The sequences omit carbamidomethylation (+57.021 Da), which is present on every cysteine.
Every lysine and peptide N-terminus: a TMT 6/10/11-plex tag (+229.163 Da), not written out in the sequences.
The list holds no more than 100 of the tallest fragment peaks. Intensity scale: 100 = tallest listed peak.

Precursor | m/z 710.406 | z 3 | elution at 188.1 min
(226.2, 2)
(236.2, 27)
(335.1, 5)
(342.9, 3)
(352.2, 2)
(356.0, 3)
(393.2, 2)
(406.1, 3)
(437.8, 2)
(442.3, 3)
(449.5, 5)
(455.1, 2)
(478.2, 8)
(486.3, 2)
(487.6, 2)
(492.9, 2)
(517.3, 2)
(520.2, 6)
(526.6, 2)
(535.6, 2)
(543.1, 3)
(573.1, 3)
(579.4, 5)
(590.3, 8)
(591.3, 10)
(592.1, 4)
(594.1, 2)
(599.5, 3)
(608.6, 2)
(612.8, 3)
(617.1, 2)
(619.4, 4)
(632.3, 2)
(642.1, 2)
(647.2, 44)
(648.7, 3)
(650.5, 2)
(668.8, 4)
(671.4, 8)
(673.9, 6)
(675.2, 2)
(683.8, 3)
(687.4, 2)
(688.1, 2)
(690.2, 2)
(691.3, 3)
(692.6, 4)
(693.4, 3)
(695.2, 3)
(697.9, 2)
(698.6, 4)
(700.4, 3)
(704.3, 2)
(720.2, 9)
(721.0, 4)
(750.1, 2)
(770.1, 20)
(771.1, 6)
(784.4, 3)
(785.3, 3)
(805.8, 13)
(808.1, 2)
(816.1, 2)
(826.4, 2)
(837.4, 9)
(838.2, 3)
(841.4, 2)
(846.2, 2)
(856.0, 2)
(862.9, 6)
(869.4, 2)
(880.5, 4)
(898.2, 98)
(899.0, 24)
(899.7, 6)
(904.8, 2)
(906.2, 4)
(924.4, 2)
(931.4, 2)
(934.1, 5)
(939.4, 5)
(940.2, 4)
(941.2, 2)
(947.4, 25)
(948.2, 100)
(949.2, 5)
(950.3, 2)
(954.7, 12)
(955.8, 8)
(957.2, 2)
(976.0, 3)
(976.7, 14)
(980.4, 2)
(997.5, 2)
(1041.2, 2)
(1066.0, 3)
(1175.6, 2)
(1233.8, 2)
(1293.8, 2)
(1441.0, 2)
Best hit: LVTQLLGPQIFVANAVGC (90%)
Mods: only the fixed ones | Monoisotopic mass: 2128.1917 Da | Bond coverage: 10 of 17 | Protein match: Pyruvate:ferredoxin oxidoreductase (PAPYR_7937, A0ABQ8UEB4) | Position in protein: 875-892 | Specificity: one end was not made by the enzyme
Peaks accounted for: y(2) = 236.2, y(3) = 335.1, y(4) = 406.1, y(5) = 520.2, y(6) = 591.3, y(8) = 837.4, y(11) = 1175.6, b(2) = 442.3, b(4) = 671.4, b(7) = 954.7, b(10)^2+ = 647.2, b(11)^2+ = 720.2, b(12)^2+ = 770.1, b(13)^2+ = 805.8, b(15)^2+ = 898.2, b(16)^2+ = 947.4, y(6) isotope = 592.1, y(8) isotope = 838.2, b(7) isotope = 955.8

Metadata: Sampled organism(s): Paratrimastix pyriformis. Experimental condition: material: cells; tmt channels: differential centrifugation subcellular fractions (LOPIT). The enzyme used for digestion was trypsin. Fragmentation: CID; instrument: Orbitrap Fusion. Fragment masses are of low resolution, good to about 0.5 m/z.